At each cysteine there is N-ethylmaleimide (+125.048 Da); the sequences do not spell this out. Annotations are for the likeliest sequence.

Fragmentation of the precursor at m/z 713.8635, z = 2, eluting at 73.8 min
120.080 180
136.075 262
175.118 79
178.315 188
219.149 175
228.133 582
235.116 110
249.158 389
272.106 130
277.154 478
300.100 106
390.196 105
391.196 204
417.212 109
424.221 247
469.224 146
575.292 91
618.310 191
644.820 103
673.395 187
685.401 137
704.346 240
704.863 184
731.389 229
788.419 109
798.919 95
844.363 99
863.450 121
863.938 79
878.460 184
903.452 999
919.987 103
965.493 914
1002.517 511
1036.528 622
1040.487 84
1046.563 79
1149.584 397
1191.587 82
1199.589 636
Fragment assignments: 390.20 (y3), 618.31 (y5), 731.39 (y6), 878.46 (y7), 965.49 (y8), 1036.53 (y9), 1199.59 (y10), 228.13 (b2), 391.20 (b3), 704.86 (precursor-H2O²⁺), 120.08 (immonium F), 136.08 (immonium Y)
Candidates:
1. LNYASFIDLQDK - near certain
Modifications: none
Elemental formula: C65H99N15O21
Precursor mass error: -1.1 ppm
Explained intensity: 43%
Cleavages seen: 7 of 11
Observed mass: 1425.712 Da

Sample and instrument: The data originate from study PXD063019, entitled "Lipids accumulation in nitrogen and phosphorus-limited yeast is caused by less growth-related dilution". Organisms in this study: Yarrowia lipolytica and Rhodotorula toruloides. Recorded for this sample: strain: IFO0880; material: cells; method: label-free data-dependent acquisition, Orbitrap Fusion Lumos. Digest: trypsin. Fragmented by HCD.